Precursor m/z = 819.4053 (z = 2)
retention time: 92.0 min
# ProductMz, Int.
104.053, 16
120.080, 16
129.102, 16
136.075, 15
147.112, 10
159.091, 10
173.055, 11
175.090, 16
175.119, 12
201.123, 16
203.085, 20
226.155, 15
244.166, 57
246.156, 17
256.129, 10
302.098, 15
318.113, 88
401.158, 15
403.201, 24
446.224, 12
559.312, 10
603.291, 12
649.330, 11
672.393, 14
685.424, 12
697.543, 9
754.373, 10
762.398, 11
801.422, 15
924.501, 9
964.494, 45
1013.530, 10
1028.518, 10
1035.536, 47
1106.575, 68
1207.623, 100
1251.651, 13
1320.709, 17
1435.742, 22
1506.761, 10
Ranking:
1) MADITAAYELLSDPK (0.99)
Modifications: none
Elemental formula: C72H116N16O25S
Precursor mass error: -3.5 ppm
Intensity explained: 72%
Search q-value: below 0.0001
From protein: DnaJ C terminal region domain-containing protein (TGME49_207760, A0A125YH97)
Position in protein: 1019-1033
Protein's organism: Toxoplasma gondii
Neutral mass: 1636.796 Da
Annotation:
104.053	Imm-M
129.102	y1-H2O
136.075	Imm-Y
147.112	y1
175.090	a2
201.123	int. LS
203.085	b2
226.155	y2-H2O
244.166	y2
318.113	b3
446.224	y4
559.312	y5
603.291	b6
672.393	y6
964.494	y8
1035.536	y9
1106.575	y10
1207.623	y11
1320.709	y12
1435.742	y13
1506.761	y14

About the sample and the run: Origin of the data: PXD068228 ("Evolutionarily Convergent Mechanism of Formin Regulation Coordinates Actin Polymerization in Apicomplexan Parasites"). This one is from Toxoplasma gondii ME49. Sample conditions: strain: ME49; extract: in-gel tryptic digest. Proteolytic enzyme: trypsin. The peptides were measured on Orbitrap Eclipse.